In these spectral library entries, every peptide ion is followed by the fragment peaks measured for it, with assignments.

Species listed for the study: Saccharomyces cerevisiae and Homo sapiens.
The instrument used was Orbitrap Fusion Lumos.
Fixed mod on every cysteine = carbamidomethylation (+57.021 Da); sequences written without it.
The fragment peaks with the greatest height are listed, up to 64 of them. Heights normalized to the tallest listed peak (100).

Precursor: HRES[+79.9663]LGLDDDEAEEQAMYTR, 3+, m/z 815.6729
160.801	9	?
160.809	10	?
172.464	9	?
239.095	14	?
248.079	12	?
250.094	11	?
267.116	38	?
276.167	15	y2
283.144	68	?
285.010	18	?
297.313	9	?
299.062	41	?
306.049	17	?
311.140	13	?
312.049	39	?
330.060	26	?
348.070	11	?
355.070	100	?
359.029	28	?
377.224	9	?
410.138	15	int. ES[+79.9663]L
415.038	11	?
423.205	15	?
428.036	9	?
439.230	22	y3
446.242	18	?
494.717	20	b8^2+
560.755	15	b10-H3PO4^2+
570.270	33	y4
571.281	11	y4 13C
605.320	12	b5-H3PO4
609.745	29	b10^2+
612.232	10	?
615.273	11	?
625.278	21	b11-H3PO4^2+
641.308	43	y5
660.794	23	b12-H3PO4^2+
674.258	20	b11^2+
674.769	24	b11^2+ 13C
712.409	11	?
717.335	12	?
766.899	16	?
769.365	30	y6
774.305	14	b13^2+
777.009	13	?
783.366	62	?
817.458	16	?
898.408	44	y7
901.164	13	?
903.362	13	?
915.432	15	?
1010.912	12	?
1019.427	39	?
1027.464	45	?
1028.454	14	?
1076.473	14	?
1098.489	39	y9
1109.027	16	?
1218.484	13	b10
1227.527	15	y10
1249.546	13	b11-H3PO4
1288.482	12	?
1437.613	12	?
1572.611	13	y13
ID confidence: 99%

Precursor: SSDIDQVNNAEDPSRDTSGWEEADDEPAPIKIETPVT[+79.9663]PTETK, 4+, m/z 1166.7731
175.071	10	b2
178.269	30	?
201.123	18	int. DI-CO
229.118	11	int. DI
244.093	14	int. DQ
248.160	27	y2
272.088	39	b3-H2O
290.098	93	b3
344.146	11	int. DID
357.177	11	int. IDQ
375.188	35	a4
403.183	26	b4
500.199	15	b5-H2O
518.209	25	b5
575.305	100	y5
628.258	10	b6-H2O
646.268	21	b6
658.341	19	y6-H3PO4
727.325	11	b7-H2O
745.338	33	b7
768.439	11	y14-H3PO4^2+
817.427	13	y14^2+
852.484	15	y16-H3PO4^2+
854.462	14	y8-H3PO4
901.472	21	y16^2+
907.999	11	?
917.005	11	y17-H3PO4^2+
952.440	37	y8
956.989	11	y17-H2O^2+
965.996	12	y17^2+
975.022	12	?
1023.511	13	y18^2+
1044.461	10	b10
1053.489	20	y9
1093.529	17	?
1120.852	10	?
1126.188	29	y30^3+
1132.207	11	?
1163.027	12	?
1164.524	19	y31^3+
1175.221	10	?
1196.587	11	y22-H3PO4^2+
1197.616	13	?
1198.900	13	?
1236.579	10	y22-H2O^2+
1246.084	10	?
1268.922	11	?
1274.595	24	?
1274.927	67	?
1295.606	13	y11
1296.611	15	y11 13C
1307.250	34	y35^3+
1307.589	89	y35^3+ 13C
1340.275	11	y36^3+
1345.618	10	?
1350.638	19	?
1382.970	13	y37^3+
1388.642	13	?
1410.644	21	y25^2+
1415.966	19	?
1421.306	17	y38^3+
1485.669	11	?
1624.743	20	?
1633.832	10	y14
ID confidence: 98%

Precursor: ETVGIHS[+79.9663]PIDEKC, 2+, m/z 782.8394
136.062	78	?
152.057	73	?
178.273	26	?
179.049	31	y1
213.087	12	b2-H2O
226.118	8	?
231.098	12	b2
240.134	28	int. EK-H2O
258.145	10	int. EK
294.144	8	?
306.049	13	?
307.144	36	y2
312.050	23	?
312.156	8	b3-H2O
330.060	26	?
348.072	9	?
351.971	7	?
355.162	12	?
369.179	11	b4-H2O
387.189	9	b4
418.175	16	y3-H2O
434.290	7	?
436.187	43	y3
454.265	9	?
484.217	13	y8-H3PO4^2+
533.712	8	?
551.215	27	y4
583.311	11	int. PIDEK
618.261	13	y10^2+
619.319	16	b6-H2O
630.233	10	?
637.332	12	b6
667.796	17	y11^2+
688.341	14	?
706.351	23	b7-H3PO4
724.845	34	?
733.853	45	parent-H3PO4^2+
761.349	38	y6
764.832	11	?
773.834	100	parent-H2O^2+
786.321	10	b7-H2O
804.327	14	b7
830.371	11	y7-H3PO4
916.489	14	b9-H3PO4
928.344	9	y7
967.435	29	y8-H3PO4
969.465	8	?
986.469	9	?
992.062	8	?
996.455	18	b9-H2O
1009.096	7	?
1014.478	14	?
1031.515	19	b10-H3PO4
1065.409	20	y8
1080.508	9	y9-H3PO4
1111.483	35	b10-H2O
1129.496	22	b10
1137.539	13	y10-H3PO4
1160.558	20	b11-H3PO4
1235.512	14	y10
1240.525	25	b11-H2O
1258.534	21	b11
1270.640	9	?
1509.975	8	?
ID confidence: 99%